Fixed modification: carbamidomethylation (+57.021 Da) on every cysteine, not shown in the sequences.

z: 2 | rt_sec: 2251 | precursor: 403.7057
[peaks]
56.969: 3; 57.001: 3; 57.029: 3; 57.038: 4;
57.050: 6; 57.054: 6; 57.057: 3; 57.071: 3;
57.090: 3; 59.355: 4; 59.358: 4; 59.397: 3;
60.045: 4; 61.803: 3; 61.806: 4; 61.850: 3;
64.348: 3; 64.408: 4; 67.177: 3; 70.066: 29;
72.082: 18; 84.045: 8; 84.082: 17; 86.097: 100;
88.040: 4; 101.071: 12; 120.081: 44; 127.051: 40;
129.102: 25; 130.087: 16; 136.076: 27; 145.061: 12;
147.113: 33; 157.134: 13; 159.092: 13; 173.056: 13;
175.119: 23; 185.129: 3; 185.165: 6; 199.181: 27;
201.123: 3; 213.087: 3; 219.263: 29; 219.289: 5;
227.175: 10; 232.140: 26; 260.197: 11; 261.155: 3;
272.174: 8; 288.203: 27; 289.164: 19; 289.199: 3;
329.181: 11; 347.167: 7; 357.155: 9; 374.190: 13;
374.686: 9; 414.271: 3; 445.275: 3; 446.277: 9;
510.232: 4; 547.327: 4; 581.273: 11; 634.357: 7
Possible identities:
- GDSTWIK - 0.99
PTMs: none | Monoisotopic mass: 805.3970 Da | Precursor error: -0.2 ppm
Explained peaks: imm L/I at 86.10; y1 at 147.11; y1-H2O at 129.10; imm K-NH3 at 84.08; y1-NH3 at 130.09; b2 at 173.06; imm W at 159.09; a2 at 145.06; y2 at 260.20; y3 at 446.28; y5 at 634.36; y4 at 547.33; imm D at 88.04; imm S at 60.05

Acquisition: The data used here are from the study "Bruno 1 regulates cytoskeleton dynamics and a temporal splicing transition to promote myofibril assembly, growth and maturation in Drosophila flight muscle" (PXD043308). The specimen is from Drosophila melanogaster. Sample details: material: flight muscle. Proteins were proteolysed with trypsin. The spectra come from Q Exactive HF, and fragmentation was by HCD.